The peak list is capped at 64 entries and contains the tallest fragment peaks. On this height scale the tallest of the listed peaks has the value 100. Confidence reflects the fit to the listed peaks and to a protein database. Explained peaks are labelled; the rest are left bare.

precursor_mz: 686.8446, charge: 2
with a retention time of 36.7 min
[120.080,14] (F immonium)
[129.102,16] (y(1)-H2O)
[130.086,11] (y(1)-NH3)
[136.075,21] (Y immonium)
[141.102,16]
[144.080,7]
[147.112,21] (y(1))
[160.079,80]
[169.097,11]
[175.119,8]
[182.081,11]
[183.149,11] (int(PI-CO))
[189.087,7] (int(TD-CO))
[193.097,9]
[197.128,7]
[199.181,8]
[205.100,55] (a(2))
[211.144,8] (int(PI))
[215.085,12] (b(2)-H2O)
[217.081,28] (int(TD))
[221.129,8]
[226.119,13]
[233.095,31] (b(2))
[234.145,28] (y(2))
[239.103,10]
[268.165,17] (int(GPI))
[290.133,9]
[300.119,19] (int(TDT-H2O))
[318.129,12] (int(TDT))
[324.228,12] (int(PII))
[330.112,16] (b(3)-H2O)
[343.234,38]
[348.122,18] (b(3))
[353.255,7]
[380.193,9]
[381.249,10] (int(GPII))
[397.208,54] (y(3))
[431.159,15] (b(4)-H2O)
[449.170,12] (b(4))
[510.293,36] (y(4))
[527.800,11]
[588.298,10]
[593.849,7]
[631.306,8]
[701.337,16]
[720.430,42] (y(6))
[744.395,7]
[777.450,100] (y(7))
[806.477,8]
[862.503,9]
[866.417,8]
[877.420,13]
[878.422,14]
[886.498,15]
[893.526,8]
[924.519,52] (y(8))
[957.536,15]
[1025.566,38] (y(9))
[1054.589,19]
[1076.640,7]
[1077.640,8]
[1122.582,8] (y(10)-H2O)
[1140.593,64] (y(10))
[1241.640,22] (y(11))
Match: MTDTFGPIIYSK - 99%
Formula: C63H97N13O19S
Precursor error: +0.2 ppm
Explained intensity: 65%
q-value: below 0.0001
Protein match: RagB/SusD domain protein (Fjoh_4558, A5FB66)
Residues: 148-159
Organism: Flavobacterium johnsoniae

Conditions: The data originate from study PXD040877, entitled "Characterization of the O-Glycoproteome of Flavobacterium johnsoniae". organism=Flavobacterium johnsoniae UW101. Recorded for this sample: strain: UW101; extract: SDS-PAGE gel bands, trypsin digest. Enzyme: trypsin. These spectra were measured on Orbitrap Fusion Lumos.